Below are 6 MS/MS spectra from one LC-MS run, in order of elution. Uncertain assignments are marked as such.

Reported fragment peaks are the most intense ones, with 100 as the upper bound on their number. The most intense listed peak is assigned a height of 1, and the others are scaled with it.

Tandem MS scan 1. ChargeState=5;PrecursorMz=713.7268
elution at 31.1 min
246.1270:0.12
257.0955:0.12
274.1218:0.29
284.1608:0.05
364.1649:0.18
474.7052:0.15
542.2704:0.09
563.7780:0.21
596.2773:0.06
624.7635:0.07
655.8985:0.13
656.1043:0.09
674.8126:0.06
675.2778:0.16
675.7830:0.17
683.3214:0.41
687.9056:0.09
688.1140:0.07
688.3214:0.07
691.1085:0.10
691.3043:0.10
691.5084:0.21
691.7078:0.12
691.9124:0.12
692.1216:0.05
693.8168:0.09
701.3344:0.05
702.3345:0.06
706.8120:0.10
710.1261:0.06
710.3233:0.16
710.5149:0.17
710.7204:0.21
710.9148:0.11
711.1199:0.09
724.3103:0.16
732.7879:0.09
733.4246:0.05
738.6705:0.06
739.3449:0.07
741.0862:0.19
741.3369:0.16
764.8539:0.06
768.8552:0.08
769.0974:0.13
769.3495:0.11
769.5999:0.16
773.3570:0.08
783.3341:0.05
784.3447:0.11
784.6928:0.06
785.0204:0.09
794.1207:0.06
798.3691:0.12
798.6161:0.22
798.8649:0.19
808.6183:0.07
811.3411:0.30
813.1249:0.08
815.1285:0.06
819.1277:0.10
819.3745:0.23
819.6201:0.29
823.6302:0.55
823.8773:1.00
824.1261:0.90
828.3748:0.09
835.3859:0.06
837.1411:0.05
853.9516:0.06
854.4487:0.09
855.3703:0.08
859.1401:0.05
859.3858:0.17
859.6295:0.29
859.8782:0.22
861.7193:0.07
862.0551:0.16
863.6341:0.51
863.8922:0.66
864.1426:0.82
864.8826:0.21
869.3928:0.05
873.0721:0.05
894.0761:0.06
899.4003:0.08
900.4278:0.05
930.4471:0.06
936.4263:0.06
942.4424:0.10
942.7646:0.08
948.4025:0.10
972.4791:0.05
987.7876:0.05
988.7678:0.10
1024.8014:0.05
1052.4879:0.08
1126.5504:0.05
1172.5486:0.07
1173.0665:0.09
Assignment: IC(+57.02)TTQHQLTMHIRQHNTDTGGADHSC(+57.02)SIC(+57.02)GK
Confidence in the match: confident
Next best: nothing close
Calculated mass: 3563.5875 Da
Matched peaks: 364.1649 is y3; 724.3103 is y6; 811.3411 is y7; 948.4025 is y8; 474.7052 is y8^2; 624.7635 is y12^2; 675.2778 is y13^2; 732.7879 is y14^2; 783.3341 is y15^2; 738.6705 is y20^3; 784.3447 is y21^3; 861.7193 is y23^3; 899.4003 is y24^3; 987.7876 is y26^3; 691.1085 is y30^5; 274.1218 is b2; 741.3369 is b6; 869.3928 is b7; 542.2704 is b9^2; 739.3449 is b18^3; 873.0721 is b23^3; 246.1270 is a2; 710.1261 is p-H2O^5; 710.3233 is p-NH3^5; 675.7830 is y13^2 isotope; 691.3043 is y30^5 isotope; 691.5084 is y30^5 2nd isotope; 691.7078 is y30^5 3rd isotope; 862.0551 is y23^3 isotope

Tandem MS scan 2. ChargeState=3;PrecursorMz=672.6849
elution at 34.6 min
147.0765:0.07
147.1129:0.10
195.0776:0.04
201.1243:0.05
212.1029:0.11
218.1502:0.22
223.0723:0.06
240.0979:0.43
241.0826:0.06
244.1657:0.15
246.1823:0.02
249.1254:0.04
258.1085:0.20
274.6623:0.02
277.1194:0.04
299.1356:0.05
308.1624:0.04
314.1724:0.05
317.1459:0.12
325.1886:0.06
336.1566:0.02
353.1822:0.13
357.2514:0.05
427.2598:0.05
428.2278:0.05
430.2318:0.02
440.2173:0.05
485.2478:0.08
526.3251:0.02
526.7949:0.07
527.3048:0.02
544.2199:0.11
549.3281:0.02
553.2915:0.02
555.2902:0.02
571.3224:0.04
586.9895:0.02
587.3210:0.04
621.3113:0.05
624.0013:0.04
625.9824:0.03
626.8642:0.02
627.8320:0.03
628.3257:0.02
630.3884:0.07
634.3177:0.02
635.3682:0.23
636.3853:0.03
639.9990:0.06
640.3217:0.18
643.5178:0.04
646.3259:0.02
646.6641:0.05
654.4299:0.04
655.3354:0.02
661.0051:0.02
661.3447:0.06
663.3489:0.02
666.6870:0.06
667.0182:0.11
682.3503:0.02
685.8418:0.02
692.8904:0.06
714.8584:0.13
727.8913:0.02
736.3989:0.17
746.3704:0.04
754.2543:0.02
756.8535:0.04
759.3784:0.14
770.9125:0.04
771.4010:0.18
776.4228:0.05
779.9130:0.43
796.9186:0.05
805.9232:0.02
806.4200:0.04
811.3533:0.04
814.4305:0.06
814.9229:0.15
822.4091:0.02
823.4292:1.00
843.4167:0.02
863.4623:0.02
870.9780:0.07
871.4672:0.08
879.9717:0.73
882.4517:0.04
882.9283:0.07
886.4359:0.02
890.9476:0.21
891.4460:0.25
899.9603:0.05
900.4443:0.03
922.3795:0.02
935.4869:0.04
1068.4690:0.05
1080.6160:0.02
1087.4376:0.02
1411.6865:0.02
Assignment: EQLSSSDTAPRERLIDAK
Confidence in the match: confident
Next best: nothing close
Calculated mass: 2015.0283 Da
Matched peaks: 147.1129 is y1; 218.1502 is y2; 549.3281 is y9^2; 635.3682 is y11^2; 736.3989 is y13^2; 779.9130 is y14^2; 823.4292 is y15^2; 879.9717 is y16^2; 258.1085 is b2; 201.1243 is y2-NH3; 1080.6160 is y9-NH3; 727.8913 is y13-NH3^2; 770.9125 is y14-H2O^2; 771.4010 is y14-NH3^2; 814.4305 is y15-H2O^2; 814.9229 is y15-NH3^2; 240.0979 is b2-H2O; 241.0826 is b2-NH3; 353.1822 is b3-H2O; 440.2173 is b4-H2O; 890.9476 is b16-H2O^2; 891.4460 is b16-NH3^2; 666.6870 is p-H2O^3; 667.0182 is p-H2O^3 isotope

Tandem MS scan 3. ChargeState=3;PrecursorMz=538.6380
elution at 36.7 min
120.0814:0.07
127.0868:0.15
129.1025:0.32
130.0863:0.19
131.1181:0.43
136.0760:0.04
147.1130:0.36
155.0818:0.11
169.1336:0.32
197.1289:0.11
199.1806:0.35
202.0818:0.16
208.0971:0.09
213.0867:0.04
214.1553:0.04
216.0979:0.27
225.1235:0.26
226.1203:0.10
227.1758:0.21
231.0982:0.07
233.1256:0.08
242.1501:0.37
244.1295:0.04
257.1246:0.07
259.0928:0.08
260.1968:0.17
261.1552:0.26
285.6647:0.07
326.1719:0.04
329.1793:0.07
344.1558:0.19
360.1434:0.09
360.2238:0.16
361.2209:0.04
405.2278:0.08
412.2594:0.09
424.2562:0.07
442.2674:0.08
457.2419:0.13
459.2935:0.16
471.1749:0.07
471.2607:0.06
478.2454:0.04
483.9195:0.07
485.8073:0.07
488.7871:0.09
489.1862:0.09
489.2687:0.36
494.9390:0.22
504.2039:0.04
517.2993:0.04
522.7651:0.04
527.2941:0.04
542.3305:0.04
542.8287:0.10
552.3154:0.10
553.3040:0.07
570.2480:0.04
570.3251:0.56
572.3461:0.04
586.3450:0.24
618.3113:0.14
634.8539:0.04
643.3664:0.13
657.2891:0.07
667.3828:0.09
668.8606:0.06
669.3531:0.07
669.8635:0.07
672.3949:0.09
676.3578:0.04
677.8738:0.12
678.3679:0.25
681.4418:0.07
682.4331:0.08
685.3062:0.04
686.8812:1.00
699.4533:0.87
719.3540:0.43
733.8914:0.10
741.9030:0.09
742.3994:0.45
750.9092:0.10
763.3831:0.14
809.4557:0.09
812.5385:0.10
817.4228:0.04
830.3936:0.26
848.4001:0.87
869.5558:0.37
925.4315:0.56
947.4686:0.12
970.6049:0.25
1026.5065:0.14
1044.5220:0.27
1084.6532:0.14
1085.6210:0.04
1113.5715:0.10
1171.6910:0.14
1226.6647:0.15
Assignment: LQSNSNTGIPRSVLK
Confidence in the match: confident
Next best: nothing close
Calculated mass: 1612.8897 Da
Matched peaks: 147.1130 is y1; 260.1968 is y2; 699.4533 is y6; 812.5385 is y7; 869.5558 is y8; 970.6049 is y9; 485.8073 is y9^2; 1084.6532 is y10; 542.8287 is y10^2; 1171.6910 is y11; 586.3450 is y11^2; 643.3664 is y12^2; 686.8812 is y13^2; 750.9092 is y14^2; 242.1501 is b2; 329.1793 is b3; 129.1025 is y1-H2O; 130.0863 is y1-NH3; 681.4418 is y6-H2O; 634.8539 is y12-NH3^2; 677.8738 is y13-H2O^2; 678.3679 is y13-NH3^2; 741.9030 is y14-H2O^2; 742.3994 is y14-NH3^2; 225.1235 is b2-NH3; 214.1553 is a2

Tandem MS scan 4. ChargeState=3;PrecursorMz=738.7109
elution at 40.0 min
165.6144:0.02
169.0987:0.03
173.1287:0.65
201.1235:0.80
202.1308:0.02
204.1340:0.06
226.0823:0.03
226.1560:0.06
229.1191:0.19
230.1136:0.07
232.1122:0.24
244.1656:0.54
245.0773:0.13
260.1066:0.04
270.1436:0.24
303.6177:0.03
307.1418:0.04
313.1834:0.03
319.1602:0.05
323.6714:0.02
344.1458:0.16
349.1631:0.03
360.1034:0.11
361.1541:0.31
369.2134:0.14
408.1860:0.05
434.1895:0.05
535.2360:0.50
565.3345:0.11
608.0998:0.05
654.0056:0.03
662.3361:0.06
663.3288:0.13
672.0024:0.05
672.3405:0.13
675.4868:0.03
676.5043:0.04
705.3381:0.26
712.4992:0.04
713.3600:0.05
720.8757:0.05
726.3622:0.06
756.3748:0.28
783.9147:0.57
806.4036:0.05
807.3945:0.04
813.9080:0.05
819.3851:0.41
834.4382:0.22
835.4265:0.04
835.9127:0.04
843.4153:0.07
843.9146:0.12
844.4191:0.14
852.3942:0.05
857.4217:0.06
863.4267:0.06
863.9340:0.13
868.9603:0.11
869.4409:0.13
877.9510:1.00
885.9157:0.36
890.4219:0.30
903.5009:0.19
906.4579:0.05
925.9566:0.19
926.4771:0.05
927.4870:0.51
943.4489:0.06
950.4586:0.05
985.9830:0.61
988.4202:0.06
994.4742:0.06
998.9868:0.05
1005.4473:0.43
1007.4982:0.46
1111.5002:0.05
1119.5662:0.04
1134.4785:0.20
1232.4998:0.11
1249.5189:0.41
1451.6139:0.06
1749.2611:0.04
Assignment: SLC(+57.02)VSTPGHRTDLFQRDPK
Confidence in the match: fairly confident
Next best: nothing close
Calculated mass: 2213.1011 Da
Matched peaks: 244.1656 is y2; 903.5009 is y7; 1119.5662 is y9; 783.9147 is y13^2; 834.4382 is y14^2; 877.9510 is y15^2; 927.4870 is y16^2; 1007.4982 is y17^2; 672.0024 is y17^3; 201.1235 is b2; 361.1541 is b3; 985.9830 is b17^2; 226.1560 is y2-H2O; 869.4409 is y15-NH3^2; 998.9868 is y17-NH3^2; 173.1287 is a2; 229.1191 is int DL; 232.1122 is int C(+57.02)V-CO; 260.1066 is int C(+57.02)V

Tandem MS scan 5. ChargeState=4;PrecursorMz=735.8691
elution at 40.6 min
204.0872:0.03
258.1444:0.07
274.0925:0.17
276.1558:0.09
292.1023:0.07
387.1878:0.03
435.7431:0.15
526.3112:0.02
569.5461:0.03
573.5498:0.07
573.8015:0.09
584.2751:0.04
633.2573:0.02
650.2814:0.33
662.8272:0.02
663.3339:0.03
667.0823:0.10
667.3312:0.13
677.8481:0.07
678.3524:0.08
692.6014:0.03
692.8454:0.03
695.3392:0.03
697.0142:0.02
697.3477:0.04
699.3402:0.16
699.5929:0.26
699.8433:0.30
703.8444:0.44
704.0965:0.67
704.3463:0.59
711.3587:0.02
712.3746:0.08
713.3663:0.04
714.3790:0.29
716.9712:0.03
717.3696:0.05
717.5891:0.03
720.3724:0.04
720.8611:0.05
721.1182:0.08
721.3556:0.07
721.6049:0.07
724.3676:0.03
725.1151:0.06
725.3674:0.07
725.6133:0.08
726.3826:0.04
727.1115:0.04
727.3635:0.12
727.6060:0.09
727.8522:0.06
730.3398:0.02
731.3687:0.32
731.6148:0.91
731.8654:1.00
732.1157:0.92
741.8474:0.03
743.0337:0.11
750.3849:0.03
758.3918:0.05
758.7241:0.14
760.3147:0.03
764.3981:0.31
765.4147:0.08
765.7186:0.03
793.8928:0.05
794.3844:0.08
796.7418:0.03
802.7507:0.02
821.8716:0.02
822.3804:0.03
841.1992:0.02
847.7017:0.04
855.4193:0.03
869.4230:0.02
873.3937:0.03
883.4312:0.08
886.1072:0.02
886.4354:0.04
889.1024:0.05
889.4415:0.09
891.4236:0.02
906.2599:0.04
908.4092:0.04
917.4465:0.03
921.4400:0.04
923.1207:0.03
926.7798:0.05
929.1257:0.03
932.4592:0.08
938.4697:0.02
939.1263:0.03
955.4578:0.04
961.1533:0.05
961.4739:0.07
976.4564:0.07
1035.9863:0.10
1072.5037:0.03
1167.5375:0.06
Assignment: REILSDRHAFETARRLSHDNMEEK
Confidence in the match: tentative
Next best: nothing close
Matched peaks: 276.1558 is y2; 650.2814 is y5; 793.8928 is y13^2; 1035.9863 is y17^2; 743.0337 is y18^3; 714.3790 is b6; 435.7431 is b7^2; 677.8481 is b11^2; 764.3981 is b19^3; 889.1024 is b22^3; 258.1444 is y2-H2O; 387.1878 is y3-H2O; 633.2573 is y5-NH3; 699.3402 is y11-NH3^2; 697.3477 is b6-NH3; 731.3687 is p-H2O^4; 731.6148 is p-NH3^4; 678.3524 is b11^2 isotope; 731.8654 is p-NH3^4 isotope; 732.1157 is p-NH3^4 2nd isotope; 889.4415 is b22^3 isotope

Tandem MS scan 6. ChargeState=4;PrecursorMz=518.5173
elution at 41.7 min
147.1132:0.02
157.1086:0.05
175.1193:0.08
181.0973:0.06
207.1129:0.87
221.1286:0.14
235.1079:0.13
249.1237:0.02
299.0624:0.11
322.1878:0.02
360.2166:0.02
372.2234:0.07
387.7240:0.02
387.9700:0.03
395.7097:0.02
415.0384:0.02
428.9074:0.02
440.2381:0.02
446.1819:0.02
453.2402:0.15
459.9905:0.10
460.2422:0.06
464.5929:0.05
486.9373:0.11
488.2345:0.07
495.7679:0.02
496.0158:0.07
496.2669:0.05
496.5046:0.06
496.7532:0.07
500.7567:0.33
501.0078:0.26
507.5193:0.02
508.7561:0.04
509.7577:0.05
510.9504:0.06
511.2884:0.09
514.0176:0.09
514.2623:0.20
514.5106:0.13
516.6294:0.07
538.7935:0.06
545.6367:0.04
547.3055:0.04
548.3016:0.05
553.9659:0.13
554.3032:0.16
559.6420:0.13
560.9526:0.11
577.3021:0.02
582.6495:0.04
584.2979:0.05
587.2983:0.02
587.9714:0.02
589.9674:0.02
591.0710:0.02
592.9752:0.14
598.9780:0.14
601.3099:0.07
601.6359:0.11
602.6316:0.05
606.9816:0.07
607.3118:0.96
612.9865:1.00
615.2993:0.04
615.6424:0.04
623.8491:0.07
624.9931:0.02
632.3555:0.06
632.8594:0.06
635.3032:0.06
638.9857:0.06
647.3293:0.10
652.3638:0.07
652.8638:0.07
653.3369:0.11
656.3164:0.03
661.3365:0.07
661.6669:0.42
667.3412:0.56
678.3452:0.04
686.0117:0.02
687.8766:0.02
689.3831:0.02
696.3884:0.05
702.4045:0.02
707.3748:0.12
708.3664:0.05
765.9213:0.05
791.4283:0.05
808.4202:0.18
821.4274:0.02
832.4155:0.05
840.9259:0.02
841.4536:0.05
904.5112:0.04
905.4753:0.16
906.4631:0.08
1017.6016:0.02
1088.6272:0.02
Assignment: AYC(+57.02)ERQGLSMRQIRFR
Confidence in the match: confident
Next best: nothing close
Calculated mass: 2070.0364 Da
Matched peaks: 175.1193 is y1; 322.1878 is y2; 360.2166 is y5^2; 547.3055 is y8^2; 632.3555 is y10^2; 696.3884 is y11^2; 464.5929 is y11^3; 516.6294 is y12^3; 559.6420 is y13^3; 612.9865 is y14^3; 459.9905 is y14^4; 667.3412 is y15^3; 500.7567 is y15^4; 235.1079 is b2; 157.1086 is y1-H2O; 702.4045 is y5-NH3; 538.7935 is y8-NH3^2; 623.8491 is y10-NH3^2; 687.8766 is y11-NH3^2; 765.9213 is y12-NH3^2; 207.1129 is a2; 514.0176 is p-H2O^4; 514.2623 is p-NH3^4; 446.1819 is int C(+57.02)ER; 460.2422 is y14^4 isotope; 501.0078 is y15^4 isotope; 514.5106 is p-NH3^4 isotope; 632.8594 is y10^2 isotope

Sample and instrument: Sampled organism(s): Homo sapiens. Conditions of this sample: strain: U2OS; treatment: untreated; time: 0 h; extract: His10-SUMO-2 conjugate purification (denaturing). Digestion was done with trypsin. Fragmentation method: HCD.